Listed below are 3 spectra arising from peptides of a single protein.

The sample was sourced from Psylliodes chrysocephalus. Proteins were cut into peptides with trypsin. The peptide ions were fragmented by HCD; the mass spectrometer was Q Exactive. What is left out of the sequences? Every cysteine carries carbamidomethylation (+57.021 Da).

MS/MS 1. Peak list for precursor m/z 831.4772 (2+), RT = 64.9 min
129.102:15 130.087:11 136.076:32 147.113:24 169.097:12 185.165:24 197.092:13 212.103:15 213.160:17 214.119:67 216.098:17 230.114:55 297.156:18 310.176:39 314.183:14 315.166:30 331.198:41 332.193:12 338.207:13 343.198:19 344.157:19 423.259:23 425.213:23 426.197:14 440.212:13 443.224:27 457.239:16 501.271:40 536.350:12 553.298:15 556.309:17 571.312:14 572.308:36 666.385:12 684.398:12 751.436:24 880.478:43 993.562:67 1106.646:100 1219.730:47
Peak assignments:
129.102  y1-H2O
130.087  y1-NH3
136.076  immonium Y
147.113  y1
197.092  b2-NH3
212.103  int(TQ-H2O)
214.119  b2
216.098  int(NT)
230.114  int(TQ)
297.156  b3-H2O
310.176  y2
315.166  b3
343.198  int(TQI)
344.157  int(NTQ)
423.259  y3
425.213  b4-H2O
426.197  b4-NH3
443.224  b4
457.239  int(NTQI)
536.350  y4
556.309  b5
751.436  y6
880.478  y7
993.562  y8
1106.646  y9
1219.730  y10
Leading candidate: VNTQILLENTLLYK (prob. 0.99)

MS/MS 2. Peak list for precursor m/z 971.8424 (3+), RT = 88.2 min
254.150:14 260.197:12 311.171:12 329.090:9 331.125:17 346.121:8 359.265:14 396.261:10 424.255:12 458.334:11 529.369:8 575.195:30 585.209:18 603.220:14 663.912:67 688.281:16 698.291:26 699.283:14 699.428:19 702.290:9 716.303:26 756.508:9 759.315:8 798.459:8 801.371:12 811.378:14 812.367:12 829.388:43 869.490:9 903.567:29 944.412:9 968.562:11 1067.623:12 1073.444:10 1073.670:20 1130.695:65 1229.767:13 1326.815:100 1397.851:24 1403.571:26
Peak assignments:
254.150  int(PVG)
260.197  y2
311.171  int(PVGG)
329.090  b3-H2O
331.125  int(TND)
346.121  int(GCQ)
359.265  y3
424.255  int(PVGGI)
458.334  y4
529.369  y5
585.209  b5-H2O
603.220  b5
663.912  y13(2+)
698.291  b6-H2O
699.283  b6-NH3
699.428  y14(2+)
716.303  b6
811.378  b7-H2O
812.367  b7-NH3
829.388  b7
903.567  y8
944.412  b8
1073.670  y10
1130.695  y11
1229.767  y12
1326.815  y13
1397.851  y14
1403.571  b12
Leading candidate: EGCQQLIDETNDIAPVGGIFNLAVVLK (prob. 0.99)

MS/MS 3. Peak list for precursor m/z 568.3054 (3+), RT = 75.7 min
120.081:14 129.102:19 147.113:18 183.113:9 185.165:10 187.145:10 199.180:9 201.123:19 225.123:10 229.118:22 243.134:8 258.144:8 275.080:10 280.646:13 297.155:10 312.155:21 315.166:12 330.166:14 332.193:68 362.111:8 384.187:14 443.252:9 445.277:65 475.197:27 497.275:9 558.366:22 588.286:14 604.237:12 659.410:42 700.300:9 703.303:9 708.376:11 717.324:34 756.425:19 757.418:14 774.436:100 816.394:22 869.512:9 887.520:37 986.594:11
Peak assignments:
129.102  y1-H2O
147.113  y1
183.113  b2-H2O
201.123  b2
225.123  int(IE-H2O)
229.118  int(EV)
243.134  int(IE)
258.144  y2-NH3
275.080  int(NC)
297.155  b3-H2O
312.155  int(LDT-H2O)
315.166  b3
330.166  int(LDT)
332.193  y3
362.111  int(SNC)
443.252  int(LDTL)
445.277  y4
475.197  b4
558.366  y5
588.286  b5
659.410  y6
700.300  b6-NH3
717.324  b6
756.425  y7-H2O
774.436  y7
816.394  b7
869.512  y8-H2O
887.520  y8
986.594  y9
Leading candidate: LSNCIEVLDTLLGQK (prob. 0.99)

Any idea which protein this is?
Uncharacterized protein (PSYICH_LOCUS4384, A0A9P0CR35).